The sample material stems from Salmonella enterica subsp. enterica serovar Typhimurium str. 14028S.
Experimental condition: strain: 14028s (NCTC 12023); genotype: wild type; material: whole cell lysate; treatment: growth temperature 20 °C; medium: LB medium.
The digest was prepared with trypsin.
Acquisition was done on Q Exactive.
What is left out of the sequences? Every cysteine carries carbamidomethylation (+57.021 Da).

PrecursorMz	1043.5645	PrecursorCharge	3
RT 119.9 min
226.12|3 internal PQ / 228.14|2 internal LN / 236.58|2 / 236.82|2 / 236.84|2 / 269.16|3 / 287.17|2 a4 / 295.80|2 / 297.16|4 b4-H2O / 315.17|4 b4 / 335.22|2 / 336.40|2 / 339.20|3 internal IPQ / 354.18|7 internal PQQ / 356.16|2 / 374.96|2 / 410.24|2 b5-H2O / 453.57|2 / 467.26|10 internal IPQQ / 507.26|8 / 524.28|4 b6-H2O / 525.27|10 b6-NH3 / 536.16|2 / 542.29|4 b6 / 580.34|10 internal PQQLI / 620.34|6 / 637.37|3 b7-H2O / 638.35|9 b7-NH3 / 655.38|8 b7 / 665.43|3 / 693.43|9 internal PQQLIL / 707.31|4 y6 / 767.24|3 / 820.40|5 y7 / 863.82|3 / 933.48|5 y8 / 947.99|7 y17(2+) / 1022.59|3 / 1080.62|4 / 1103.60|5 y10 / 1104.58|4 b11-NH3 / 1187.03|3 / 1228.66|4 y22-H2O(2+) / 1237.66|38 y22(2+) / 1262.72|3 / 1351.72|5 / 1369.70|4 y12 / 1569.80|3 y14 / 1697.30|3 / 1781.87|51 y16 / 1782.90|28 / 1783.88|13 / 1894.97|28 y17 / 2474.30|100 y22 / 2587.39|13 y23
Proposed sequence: GGTVLNIPQQLILPDTVHEGIIINSAEMR
Confidence in the match: 90%
Modifications: none
Calculated mass: 3127.6700 Da
Precursor error: +0.5 ppm
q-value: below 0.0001
Residues whose order the peaks leave open: G1-V4, L5-N6, P8-I12, P14-D15, T16-V17, H18-E19, G20-I21, N24-R29